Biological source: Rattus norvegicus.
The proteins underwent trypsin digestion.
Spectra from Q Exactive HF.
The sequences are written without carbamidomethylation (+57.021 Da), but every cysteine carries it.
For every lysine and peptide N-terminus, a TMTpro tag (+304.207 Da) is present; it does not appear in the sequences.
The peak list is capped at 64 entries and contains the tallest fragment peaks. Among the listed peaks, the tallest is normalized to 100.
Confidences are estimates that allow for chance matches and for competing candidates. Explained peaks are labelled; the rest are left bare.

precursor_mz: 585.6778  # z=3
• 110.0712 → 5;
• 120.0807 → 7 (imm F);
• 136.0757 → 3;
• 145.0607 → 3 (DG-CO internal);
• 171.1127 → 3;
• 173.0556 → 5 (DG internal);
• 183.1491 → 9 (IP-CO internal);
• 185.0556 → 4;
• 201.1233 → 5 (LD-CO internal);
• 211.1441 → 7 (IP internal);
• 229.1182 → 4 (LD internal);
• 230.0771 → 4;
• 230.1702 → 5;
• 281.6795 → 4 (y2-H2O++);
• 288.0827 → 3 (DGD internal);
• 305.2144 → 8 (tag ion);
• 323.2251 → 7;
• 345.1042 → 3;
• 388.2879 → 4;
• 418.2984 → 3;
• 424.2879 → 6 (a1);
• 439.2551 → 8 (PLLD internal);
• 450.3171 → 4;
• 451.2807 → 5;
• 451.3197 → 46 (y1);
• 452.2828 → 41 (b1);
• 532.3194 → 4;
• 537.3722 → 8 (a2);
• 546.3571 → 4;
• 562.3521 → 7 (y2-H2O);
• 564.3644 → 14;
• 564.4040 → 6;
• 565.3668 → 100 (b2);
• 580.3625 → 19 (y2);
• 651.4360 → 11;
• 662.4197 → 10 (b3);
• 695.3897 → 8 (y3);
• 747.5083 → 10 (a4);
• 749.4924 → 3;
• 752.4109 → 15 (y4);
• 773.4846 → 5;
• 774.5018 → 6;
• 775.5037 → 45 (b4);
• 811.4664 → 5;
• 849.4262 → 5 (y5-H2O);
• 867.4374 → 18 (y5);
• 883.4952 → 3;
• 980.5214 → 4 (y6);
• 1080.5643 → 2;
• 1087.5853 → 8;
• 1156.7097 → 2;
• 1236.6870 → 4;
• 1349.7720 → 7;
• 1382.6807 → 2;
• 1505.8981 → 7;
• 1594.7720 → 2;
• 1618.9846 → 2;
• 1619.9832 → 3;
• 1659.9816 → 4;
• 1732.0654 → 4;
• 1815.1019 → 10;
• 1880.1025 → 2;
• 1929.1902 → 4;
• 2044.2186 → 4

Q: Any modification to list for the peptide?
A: No.

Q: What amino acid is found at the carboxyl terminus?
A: That is lysine (K).

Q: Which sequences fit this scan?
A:
- FIPLLDGDEK: 99%

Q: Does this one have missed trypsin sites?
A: None present.

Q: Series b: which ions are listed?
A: b1, b2, b3 and b4.

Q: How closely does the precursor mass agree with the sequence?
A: We calculate m/z 585.6777, so the error is +0.2 ppm.